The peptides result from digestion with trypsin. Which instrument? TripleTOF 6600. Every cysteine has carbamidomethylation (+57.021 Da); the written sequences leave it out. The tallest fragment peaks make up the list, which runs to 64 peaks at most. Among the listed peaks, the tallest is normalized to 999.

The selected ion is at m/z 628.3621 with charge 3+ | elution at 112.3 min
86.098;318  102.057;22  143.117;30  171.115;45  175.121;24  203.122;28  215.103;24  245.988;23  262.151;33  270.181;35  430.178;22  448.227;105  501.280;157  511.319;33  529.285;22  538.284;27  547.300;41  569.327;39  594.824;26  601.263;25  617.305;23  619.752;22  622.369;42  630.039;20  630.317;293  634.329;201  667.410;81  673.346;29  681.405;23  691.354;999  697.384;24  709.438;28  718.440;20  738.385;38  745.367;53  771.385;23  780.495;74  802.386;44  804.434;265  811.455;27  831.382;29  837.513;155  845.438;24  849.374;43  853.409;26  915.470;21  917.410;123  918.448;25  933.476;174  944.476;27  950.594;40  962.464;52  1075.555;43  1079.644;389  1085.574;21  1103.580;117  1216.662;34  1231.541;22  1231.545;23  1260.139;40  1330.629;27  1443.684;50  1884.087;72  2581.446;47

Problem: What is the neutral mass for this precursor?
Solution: Neutral mass: 1882.064 Da; formula: (m/z − 1.00728) × 3.

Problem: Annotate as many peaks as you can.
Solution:
| m/z | ion |
|---|---|
| 175.121 | y1 +R |
| 262.151 | y2 +S |
| 448.227 | y3 +W |
| 547.300 | y4 +V |
| 634.329 | y5 +S |
| 691.354 | y6 +G |
| 804.434 | y7 +L |
| 933.476 | y8 +E |
| 1103.580 | y10 +GL |
| 1216.662 | y11 +I |
| 171.115 | b2 +LG |
| 270.181 | b3 +V |
| 511.319 | b6 +IGA |
| 667.410 | b8 +GV |
| 780.495 | b9 +I |
| 837.513 | b10 +G |
| 950.594 | b11 +L |
| 1079.644 | b12 +E |
| 529.285 | y4-18 |
| 617.305 | y5-17 |
| 673.346 | y6-18 |
| 915.470 | y8-18 |
| 1085.574 | y10-18 |
| 143.117 | a2 |
| 622.369 | precursor-18^3 |
| 86.098 | immonium L/I |

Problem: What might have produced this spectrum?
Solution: LGVIGAGVIGLELGSVWSR
Confidence in the match: 99%

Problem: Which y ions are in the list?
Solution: y1, y2, y3, y4, y5, y6, y7, y8, y10 and y11.